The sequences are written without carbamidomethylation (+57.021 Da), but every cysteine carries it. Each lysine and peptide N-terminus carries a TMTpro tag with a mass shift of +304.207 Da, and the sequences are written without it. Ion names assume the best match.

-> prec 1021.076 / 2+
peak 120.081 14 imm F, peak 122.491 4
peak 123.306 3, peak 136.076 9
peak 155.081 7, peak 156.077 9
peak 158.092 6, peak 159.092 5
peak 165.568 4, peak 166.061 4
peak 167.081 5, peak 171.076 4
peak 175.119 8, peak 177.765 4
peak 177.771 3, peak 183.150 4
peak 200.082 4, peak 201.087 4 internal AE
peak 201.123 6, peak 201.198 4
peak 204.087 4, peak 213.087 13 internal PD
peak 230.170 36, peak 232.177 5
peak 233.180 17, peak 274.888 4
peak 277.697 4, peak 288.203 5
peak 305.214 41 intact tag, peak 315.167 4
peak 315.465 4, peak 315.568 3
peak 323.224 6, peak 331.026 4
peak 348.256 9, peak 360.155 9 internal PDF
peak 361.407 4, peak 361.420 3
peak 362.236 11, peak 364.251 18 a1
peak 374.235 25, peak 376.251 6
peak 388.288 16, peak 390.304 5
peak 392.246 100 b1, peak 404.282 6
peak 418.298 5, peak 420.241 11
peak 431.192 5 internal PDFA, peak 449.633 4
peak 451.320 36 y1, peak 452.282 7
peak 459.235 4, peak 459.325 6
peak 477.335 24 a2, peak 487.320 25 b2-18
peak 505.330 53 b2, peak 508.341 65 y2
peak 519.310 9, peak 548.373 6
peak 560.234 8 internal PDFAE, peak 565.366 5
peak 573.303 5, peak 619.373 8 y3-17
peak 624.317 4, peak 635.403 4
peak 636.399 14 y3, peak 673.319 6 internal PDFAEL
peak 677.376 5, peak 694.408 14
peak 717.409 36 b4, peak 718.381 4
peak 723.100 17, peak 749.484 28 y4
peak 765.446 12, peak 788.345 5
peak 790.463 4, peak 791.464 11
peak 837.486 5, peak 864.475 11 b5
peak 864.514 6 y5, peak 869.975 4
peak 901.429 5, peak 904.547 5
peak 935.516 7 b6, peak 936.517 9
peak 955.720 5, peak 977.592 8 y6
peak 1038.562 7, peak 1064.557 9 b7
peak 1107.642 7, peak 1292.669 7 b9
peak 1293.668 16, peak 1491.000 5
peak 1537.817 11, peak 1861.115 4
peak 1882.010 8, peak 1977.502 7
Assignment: SLPDFAELDLQGK (confidence 99%)
Modifications: only the fixed ones | Formula: C80[13C]14H151N17[15N]4O28 | Bond coverage: 11 of 12 | Source protein: Regulatory factor X1 (Rfx1, D3ZQ82) | Taxon: Rattus norvegicus | Precursor neutral mass: 2040.137 Da | Order not shown by the fragments: P3-D4

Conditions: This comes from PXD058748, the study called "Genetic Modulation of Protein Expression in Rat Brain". The origin of the sample is Rattus norvegicus. Recorded for this sample: material: whole brain. Digestion enzyme: trypsin. Spectra were recorded on Orbitrap Fusion using HCD fragmentation.